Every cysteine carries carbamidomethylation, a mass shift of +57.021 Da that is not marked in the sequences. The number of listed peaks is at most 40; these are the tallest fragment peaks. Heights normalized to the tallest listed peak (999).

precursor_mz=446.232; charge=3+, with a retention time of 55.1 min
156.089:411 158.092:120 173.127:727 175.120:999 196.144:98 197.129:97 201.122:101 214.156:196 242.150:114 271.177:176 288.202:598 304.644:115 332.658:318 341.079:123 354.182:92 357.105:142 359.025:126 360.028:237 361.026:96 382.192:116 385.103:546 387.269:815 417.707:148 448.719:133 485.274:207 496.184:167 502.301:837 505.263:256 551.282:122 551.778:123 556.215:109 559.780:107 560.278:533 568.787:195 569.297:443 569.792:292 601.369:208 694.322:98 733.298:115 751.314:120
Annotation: no ion series assigned
Rank 1: none found

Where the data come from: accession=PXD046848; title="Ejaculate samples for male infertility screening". This sample is of Homo sapiens origin. The digest was prepared with trypsin. The peptides were measured on Q Exactive HF.